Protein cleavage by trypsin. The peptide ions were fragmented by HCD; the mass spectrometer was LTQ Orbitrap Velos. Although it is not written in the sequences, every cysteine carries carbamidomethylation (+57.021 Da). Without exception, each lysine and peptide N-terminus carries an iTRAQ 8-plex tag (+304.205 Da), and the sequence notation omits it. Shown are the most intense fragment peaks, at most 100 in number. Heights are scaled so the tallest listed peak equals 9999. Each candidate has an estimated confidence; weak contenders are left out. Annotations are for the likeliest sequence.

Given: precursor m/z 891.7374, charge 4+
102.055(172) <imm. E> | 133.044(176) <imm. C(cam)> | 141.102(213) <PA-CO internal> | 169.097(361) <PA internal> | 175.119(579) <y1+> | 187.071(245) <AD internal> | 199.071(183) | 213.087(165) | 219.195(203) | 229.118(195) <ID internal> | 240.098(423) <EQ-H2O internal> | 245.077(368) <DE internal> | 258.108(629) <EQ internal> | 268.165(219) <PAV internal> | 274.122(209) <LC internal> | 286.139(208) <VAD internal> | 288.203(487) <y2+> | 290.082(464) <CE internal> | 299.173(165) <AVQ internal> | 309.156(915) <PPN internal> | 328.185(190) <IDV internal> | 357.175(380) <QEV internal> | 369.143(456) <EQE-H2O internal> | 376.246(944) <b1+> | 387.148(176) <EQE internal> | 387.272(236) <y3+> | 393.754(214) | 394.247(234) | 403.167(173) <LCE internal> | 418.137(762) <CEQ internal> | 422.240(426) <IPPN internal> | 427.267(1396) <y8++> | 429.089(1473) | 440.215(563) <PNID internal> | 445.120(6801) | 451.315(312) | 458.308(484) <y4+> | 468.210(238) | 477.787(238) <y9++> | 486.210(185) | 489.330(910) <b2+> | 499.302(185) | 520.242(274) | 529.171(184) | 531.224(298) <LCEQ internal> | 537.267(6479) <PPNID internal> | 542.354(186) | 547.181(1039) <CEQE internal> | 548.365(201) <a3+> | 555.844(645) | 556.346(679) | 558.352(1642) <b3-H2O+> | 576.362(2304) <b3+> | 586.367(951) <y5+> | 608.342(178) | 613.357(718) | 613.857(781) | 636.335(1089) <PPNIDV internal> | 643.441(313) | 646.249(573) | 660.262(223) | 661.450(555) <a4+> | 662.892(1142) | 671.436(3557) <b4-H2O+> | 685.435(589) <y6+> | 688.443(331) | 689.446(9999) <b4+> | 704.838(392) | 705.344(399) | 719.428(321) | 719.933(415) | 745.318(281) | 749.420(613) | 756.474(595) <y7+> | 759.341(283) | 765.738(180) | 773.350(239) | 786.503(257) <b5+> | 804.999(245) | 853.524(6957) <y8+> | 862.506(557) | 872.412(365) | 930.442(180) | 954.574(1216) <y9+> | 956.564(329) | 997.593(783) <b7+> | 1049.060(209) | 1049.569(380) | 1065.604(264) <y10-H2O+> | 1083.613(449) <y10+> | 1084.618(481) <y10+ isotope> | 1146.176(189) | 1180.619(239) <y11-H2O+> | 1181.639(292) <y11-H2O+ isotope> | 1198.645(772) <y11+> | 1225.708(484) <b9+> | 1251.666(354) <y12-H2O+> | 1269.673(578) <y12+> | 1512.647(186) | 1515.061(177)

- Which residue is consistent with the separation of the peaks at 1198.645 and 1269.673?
  The gap is 71.028, which matches alanine (A), residue mass 71.037.

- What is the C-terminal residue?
  R = arginine.

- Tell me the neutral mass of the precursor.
  Multiplying (m/z − 1.00728) by 4 gives a neutral mass of 3562.920 Da.

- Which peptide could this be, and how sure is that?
  ALSIPPNIDVLLCEQEVVADETPAVQAVLR (99%)